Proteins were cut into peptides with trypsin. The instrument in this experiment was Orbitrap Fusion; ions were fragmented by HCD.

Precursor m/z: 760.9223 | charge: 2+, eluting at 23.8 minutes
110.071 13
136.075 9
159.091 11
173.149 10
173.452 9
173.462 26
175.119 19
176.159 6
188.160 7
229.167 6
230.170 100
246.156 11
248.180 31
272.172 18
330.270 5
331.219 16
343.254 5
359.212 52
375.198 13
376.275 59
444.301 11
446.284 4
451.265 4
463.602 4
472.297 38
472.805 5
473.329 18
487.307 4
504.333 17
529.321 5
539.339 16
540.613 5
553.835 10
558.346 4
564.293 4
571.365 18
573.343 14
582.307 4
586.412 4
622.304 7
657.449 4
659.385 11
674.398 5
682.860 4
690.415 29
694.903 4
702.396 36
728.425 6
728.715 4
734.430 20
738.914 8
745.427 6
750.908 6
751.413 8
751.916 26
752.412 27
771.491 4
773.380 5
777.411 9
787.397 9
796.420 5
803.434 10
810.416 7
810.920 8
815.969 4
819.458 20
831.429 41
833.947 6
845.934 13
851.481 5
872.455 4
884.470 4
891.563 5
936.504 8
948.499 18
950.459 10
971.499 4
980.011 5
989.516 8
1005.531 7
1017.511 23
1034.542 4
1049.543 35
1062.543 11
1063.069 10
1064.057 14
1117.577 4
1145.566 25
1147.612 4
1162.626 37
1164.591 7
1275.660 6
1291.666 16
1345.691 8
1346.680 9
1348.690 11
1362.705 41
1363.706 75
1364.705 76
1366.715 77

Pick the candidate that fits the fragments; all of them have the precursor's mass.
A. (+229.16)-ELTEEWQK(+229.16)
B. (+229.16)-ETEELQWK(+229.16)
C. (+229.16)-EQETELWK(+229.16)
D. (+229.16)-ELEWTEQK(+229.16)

A. How many b and y ions does each candidate match? 13 for A, 6 for B, 4 for C and 9 for D.

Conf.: 99%
Fragment ions:
376.275 y1
504.333 y2
690.415 y3
819.458 y4
948.499 y5
1049.543 y6
1162.626 y7
359.212 b1
472.297 b2
573.343 b3
831.429 b5
1017.511 b6
1145.566 b7
487.307 y2-NH3
331.219 a1
444.301 a2
803.434 a5
989.516 a6
1117.577 a7
751.916 p-H2O++
752.412 p-NH3++
159.091 imm W
230.170 tag ion